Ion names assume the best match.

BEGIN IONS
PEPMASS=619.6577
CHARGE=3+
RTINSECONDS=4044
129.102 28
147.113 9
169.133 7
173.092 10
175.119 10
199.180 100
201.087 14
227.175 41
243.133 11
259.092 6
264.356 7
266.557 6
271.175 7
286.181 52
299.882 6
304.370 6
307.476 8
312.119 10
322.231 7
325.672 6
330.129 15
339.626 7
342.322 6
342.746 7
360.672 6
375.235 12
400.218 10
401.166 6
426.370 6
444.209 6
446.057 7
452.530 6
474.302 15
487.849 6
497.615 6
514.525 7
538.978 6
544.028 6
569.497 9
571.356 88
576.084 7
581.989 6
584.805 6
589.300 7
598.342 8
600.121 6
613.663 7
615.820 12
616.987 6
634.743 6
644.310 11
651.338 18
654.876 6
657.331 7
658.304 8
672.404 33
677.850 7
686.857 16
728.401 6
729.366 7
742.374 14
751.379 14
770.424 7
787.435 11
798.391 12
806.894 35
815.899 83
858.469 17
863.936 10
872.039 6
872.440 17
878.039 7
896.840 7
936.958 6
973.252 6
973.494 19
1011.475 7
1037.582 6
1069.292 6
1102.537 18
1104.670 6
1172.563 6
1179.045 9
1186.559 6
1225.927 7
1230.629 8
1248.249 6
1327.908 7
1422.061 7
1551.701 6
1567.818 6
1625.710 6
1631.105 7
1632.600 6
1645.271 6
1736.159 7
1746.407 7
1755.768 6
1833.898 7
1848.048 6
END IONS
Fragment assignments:
173.09	internal EA-CO
175.12	y1
199.18	a2
201.09	internal EA
227.18	b2
243.13	internal LE
259.09	internal EE
271.18	y2-NH3
286.18	y5++
312.12	internal EEA-H2O
330.13	internal EEA
375.24	y3
400.22	internal EAAK
401.17	internal EEAA
444.21	internal AKED
474.30	y4
571.36	y5
615.82	y11++
651.34	y12++
672.40	y6
677.85	y13-H2O++
686.86	y13++
742.37	y14-H2O++
751.38	y14++
787.44	y7
806.89	y15-H2O++
815.90	y15++
858.47	y8
863.94	y16-NH3++
872.44	y16++
973.49	y9
1102.54	y10
1230.63	y11
Possible identities:
1. LLEEAAKEDADTPVSLR, probability 99%
Theoretical neutral mass: 1855.9527 Da; Precursor error: -0.8 ppm; Share of listed intensity explained: 61%; Bonds covered: 15 of 16; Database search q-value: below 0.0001; Protein: Uncharacterized protein (CHLRE_05g248100v5, A0A2K3DS08); Residues: 143-159; Species: Chlamydomonas reinhardtii; Precursor neutral mass: 1855.951 Da; Residues the ladder does not order: S15-L16

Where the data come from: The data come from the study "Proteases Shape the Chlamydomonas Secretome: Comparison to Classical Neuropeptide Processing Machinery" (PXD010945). Sample: Chlamydomonas reinhardtii. Protease for the digest: trypsin. Spectrometer: Orbitrap Fusion.